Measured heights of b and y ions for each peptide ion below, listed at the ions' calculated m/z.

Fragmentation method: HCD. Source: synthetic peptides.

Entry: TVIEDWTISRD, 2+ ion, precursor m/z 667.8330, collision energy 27
[134.045, 1] <y1>
[201.123, 100] <b2>
[290.146, 6] <y2>
[314.207, 21] <b3>
[377.178, 25] <y3>
[443.250, 8] <b4>
[490.262, 18] <y4>
[511.233, 1] <y8++>
[558.277, 6] <b5>
[567.775, 23] <y9++>
[591.310, 37] <y5>
[617.309, 2] <y10++>
[744.356, 3] <b6>
[777.389, 33] <y6>
[845.404, 2] <b7>
[892.416, 56] <y7>
[958.488, 1] <b8>
[1021.458, 74] <y8>
[1134.543, 96] <y9>
[1233.611, 1] <y10>

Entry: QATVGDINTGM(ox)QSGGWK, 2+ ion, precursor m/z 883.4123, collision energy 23
[147.113, 13] <y1>
[200.103, 31] <b2>
[301.151, 24] <b3>
[333.192, 7] <y2>
[390.214, 9] <y3>
[400.219, 23] <b4>
[447.235, 20] <y4>
[457.241, 6] <b5>
[534.267, 23] <y5>
[572.267, 16] <b6>
[597.782, 1] <y11++>
[662.326, 12] <y6>
[683.806, 20] <y13++>
[685.352, 19] <b7>
[733.341, 26] <y14++>
[783.865, 59] <y15++>
[799.394, 10] <b8>
[809.361, 9] <y7>
[819.383, 9] <y16++>
[866.383, 95] <y8>
[900.442, 6] <b9>
[967.430, 37] <y9>
[1081.473, 100] <y10>
[1194.557, 33] <y11>
[1232.558, 2] <b12>
[1309.584, 20] <y12>
[1366.606, 95] <y13>
[1465.674, 22] <y14>
[1566.722, 10] <y15>
[1619.712, 4] <b16>

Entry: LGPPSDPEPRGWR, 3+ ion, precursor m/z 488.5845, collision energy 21
[171.113, 11] <b2>
[175.119, 3] <y1>
[268.166, 5] <b3>
[336.190, 20] <y5++>
[365.218, 2] <b4>
[449.238, 91] <y7++>
[506.752, 2] <y8++>
[550.268, 6] <y9++>
[567.277, 8] <b6>
[598.794, 100] <y10++>
[647.320, 46] <y11++>
[675.831, 52] <y12++>
[793.373, 2] <b8>

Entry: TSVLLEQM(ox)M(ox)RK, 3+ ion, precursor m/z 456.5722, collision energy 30
[147.113, 11] <y1>
[189.087, 47] <b2>
[288.155, 7] <b3>
[303.214, 4] <y2>
[363.175, 10] <y5++>
[427.697, 23] <y6++>
[450.249, 7] <y3>
[484.239, 85] <y7++>
[540.781, 100] <y8++>
[590.315, 55] <y9++>
[633.831, 33] <y10++>
[725.343, 18] <y5>
[854.386, 35] <y6>
[967.470, 21] <y7>
[1080.554, 2] <y8>

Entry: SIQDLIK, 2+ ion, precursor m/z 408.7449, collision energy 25
[147.113, 8] <y1>
[201.123, 23] <b2>
[260.197, 5] <y2>
[308.687, 2] <y5++>
[329.182, 2] <b3>
[365.229, 6] <y6++>
[373.281, 5] <y3>
[444.209, 2] <b4>
[488.308, 12] <y4>
[557.293, 1] <b5>
[616.366, 100] <y5>
[670.377, 1] <b6>
[729.451, 3] <y6>

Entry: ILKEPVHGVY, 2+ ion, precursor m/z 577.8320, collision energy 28
[182.081, 100] <y1>
[227.175, 9] <b2>
[281.150, 18] <y2>
[409.250, 4] <b7++>
[437.761, 10] <b8++>
[464.748, 33] <y8++>
[475.230, 14] <y4>
[484.313, 9] <b4>
[487.295, 12] <b9++>
[521.290, 14] <y9++>
[671.351, 26] <y6>
[680.434, 4] <b6>
[800.394, 15] <y7>
[928.489, 49] <y8>
[1041.573, 10] <y9>

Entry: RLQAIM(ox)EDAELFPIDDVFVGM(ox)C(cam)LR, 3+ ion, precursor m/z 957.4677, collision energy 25
[175.119, 9] <y1>
[270.192, 2] <b2>
[288.203, 3] <y2>
[365.207, 1] <b6++>
[398.251, 4] <b3>
[448.234, 9] <y3>
[449.717, 2] <y7++>
[469.288, 2] <b4>
[487.242, 11] <b8++>
[499.252, 1] <y8++>
[522.761, 24] <b9++>
[582.372, 13] <b5>
[587.282, 78] <b10++>
[595.269, 8] <y4>
[643.824, 42] <b11++>
[652.291, 58] <y5>
[717.358, 16] <b12++>
[719.347, 100] <y12++>
[729.408, 6] <b6>
[751.359, 26] <y6>
[765.885, 5] <b13++>
[792.881, 29] <y13++>
[822.427, 1] <b14++>
[858.450, 4] <b7>
[879.940, 1] <b15++>
[898.427, 44] <y7>
[937.454, 4] <b16++>
[949.463, 1] <y16++>
[973.477, 8] <b8>
[986.988, 5] <b17++>
[997.496, 7] <y8>
[1044.514, 8] <b9>
[1060.522, 2] <b18++>
[1110.056, 1] <b19++>
[1112.523, 8] <y9>
[1138.567, 1] <b20++>
[1173.557, 44] <b10>
[1227.550, 19] <y10>
[1286.641, 39] <b11>
[1301.105, 1] <y22++>
[1340.634, 8] <y11>
[1433.709, 68] <b12>
[1437.687, 78] <y12>
[1584.755, 8] <y13>
[1643.846, 1] <b14>
[1697.839, 1] <y14>

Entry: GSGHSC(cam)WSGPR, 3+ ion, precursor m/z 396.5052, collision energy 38
[136.589, 3] <y2++>
[145.061, 10] <b2>
[165.100, 3] <y3++>
[175.119, 52] <y1>
[272.172, 19] <y2>
[329.193, 65] <y3>
[339.141, 6] <b4>
[416.225, 100] <y4>
[426.173, 6] <b5>
[522.227, 4] <y9++>
[586.204, 6] <b6>
[602.305, 10] <y5>
[849.367, 18] <y7>

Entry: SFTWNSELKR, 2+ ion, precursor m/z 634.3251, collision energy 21
[175.119, 17] <y1>
[235.108, 31] <b2>
[303.214, 3] <y2>
[336.155, 21] <b3>
[416.298, 10] <y3>
[466.751, 18] <y7++>
[517.275, 100] <y8++>
[590.809, 11] <y9++>
[632.373, 23] <y5>
[636.278, 5] <b5>
[746.416, 41] <y6>
[932.495, 38] <y7>
[1033.542, 34] <y8>
[1093.531, 3] <b9>

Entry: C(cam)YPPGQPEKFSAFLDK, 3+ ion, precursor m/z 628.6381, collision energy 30
[147.113, 5] <y1>
[262.140, 6] <y2>
[324.101, 11] <b2>
[375.224, 3] <y3>
[421.154, 1] <b3>
[522.292, 2] <y4>
[591.314, 4] <y10++>
[593.329, 1] <y5>
[680.361, 3] <y6>
[683.854, 3] <y12++>
[732.380, 21] <y13++>
[780.906, 100] <y14++>
[827.430, 4] <y7>
[862.438, 1] <y15++>
[955.525, 1] <y8>
[1181.620, 6] <y10>
[1463.753, 1] <y13>

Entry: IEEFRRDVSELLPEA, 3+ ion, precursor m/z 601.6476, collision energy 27
[219.098, 1] <y2>
[243.134, 1] <b2>
[316.150, 29] <y3>
[429.234, 1] <y4>
[473.741, 1] <b7++>
[523.275, 1] <b8++>
[566.791, 1] <b9++>
[631.312, 5] <b10++>
[675.346, 1] <b5>
[687.854, 25] <b11++>
[744.396, 100] <b12++>
[780.904, 1] <y13++>
[792.923, 1] <b13++>
[857.444, 18] <b14++>
[857.461, 18] <y8>
[946.474, 1] <b7>

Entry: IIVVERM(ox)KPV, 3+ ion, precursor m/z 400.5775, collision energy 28
[215.139, 100] <y2>
[227.175, 19] <b2>
[323.689, 3] <y5++>
[343.234, 3] <y3>
[388.210, 6] <y6++>
[437.744, 37] <y7++>
[487.279, 86] <y8++>
[543.821, 34] <y9++>
[646.370, 4] <y5>
[775.413, 17] <y6>
[874.482, 25] <y7>
[973.550, 2] <y8>